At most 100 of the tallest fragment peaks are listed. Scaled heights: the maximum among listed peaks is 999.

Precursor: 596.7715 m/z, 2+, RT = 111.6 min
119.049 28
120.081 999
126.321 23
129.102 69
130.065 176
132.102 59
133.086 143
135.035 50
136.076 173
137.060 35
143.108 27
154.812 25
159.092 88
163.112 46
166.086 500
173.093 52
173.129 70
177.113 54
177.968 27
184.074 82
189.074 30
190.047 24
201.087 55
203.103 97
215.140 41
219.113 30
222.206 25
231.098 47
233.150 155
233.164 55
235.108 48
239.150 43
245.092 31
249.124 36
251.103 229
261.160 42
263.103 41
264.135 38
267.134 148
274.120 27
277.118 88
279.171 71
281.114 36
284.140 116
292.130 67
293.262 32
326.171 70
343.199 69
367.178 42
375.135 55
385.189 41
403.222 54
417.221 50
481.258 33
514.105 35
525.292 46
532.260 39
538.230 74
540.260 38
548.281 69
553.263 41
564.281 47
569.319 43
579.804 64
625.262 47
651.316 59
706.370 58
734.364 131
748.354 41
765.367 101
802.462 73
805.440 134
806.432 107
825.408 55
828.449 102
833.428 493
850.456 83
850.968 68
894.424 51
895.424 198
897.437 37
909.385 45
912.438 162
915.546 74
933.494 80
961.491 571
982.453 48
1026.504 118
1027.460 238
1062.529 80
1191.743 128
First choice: KYMDINFDF
Chance of being right: 0.95
Modified residues: none | Elemental formula: C56H77N11O16S | Calculated mass: 1191.5270 Da | Mass error: +1.2 ppm | Bonds covered: 5 of 8 | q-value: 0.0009 | Measured neutral mass: 1191.528 Da
Assigned peaks:
166.09: y1
281.11: y2
538.23: b4
651.32: b5
765.37: b6
912.44: b7
1027.46: b8
263.10: y2-H2O
894.42: b7-H2O
120.08: imm F
136.08: imm Y
Likely co-fragmented peptide: DYLRWVQTL (2+, m/z 597.32): y1 132.10, y2 233.15, b4 548.28, b5 734.36, y6 802.46, b6 833.43, y7 915.55, b7 961.49

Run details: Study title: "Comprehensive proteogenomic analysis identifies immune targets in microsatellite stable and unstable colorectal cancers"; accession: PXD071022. The biological source of the sample is Homo sapiens. Experimental condition: material: primary tumor tissue (sigmoid colon); clinical group: colon adenocarcinoma; extract: HLA class I peptides (W6/32 immunoprecipitation). Keep in mind that nobody digested this sample with a protease before measuring it. Spectrometer: Orbitrap Ascend.